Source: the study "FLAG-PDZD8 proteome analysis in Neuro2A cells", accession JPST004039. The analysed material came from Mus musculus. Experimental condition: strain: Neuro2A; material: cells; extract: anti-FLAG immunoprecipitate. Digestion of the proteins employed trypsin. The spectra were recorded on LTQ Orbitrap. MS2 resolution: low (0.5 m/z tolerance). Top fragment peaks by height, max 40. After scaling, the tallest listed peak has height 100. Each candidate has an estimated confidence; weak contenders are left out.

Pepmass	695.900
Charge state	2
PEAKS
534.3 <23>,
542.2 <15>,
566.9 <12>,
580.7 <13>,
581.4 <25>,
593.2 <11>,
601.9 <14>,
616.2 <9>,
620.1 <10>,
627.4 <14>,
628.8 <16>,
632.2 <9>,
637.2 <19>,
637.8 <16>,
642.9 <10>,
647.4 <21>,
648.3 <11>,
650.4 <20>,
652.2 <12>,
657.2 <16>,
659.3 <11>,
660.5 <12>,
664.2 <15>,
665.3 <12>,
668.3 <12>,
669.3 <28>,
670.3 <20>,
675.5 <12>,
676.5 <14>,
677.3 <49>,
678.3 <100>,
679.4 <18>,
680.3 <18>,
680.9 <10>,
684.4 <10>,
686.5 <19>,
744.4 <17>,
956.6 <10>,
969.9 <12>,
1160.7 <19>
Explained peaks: 616.2 y6 | 744.4 y7 | 956.6 y9 | 534.3 b4 | 647.4 b5 | 1160.7 b10 | 648.3 b5 M+1
Suggested sequence: [+57.0215]-FTEVLKTNGLLV
Match confidence: 70%
Neutral mass: 1389.785 Da